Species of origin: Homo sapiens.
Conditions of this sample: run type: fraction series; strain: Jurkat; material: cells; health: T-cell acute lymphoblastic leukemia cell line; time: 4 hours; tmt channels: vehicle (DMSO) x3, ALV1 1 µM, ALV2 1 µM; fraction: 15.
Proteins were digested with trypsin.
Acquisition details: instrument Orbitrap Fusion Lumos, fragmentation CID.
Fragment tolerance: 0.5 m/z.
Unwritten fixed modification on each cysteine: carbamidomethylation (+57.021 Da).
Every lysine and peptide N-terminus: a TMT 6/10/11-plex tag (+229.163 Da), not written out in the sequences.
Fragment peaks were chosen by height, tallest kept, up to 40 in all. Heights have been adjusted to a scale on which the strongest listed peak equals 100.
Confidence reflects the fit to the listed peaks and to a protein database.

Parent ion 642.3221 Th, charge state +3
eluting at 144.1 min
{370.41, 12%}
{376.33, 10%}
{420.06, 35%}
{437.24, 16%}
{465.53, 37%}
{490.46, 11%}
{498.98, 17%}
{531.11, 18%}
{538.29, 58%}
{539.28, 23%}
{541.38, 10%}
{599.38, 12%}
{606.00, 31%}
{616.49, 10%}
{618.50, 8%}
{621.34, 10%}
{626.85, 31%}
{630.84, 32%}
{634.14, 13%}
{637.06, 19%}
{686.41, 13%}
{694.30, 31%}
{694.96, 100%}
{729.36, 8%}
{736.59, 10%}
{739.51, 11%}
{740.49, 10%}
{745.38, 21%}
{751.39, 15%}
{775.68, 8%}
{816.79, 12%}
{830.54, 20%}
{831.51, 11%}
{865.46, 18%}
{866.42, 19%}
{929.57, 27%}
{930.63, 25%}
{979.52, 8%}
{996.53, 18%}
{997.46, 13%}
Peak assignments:
751.39,y6
376.33,y6^2+
865.46,y7
996.53,y8
498.98,y8^2+
541.38,b3
830.54,b5
929.57,b6
465.53,b6^2+
531.11,b7^2+
694.96,b10^2+
745.38,b11^2+
736.59,b11-H2O^2+
831.51,b5 13C
997.46,y8 13C
Assignment: LVVECVMNN(deam)VTCTR
Match confidence: 0.75
Not ruled out: LVVECVMN(deam)NVTCTR (0.05); LVVECVMNNVTCTR(cit) (0.05)
The fragments leave the site open.
Protein match: Fatty acid-binding protein 5 (FABP5, Q01469)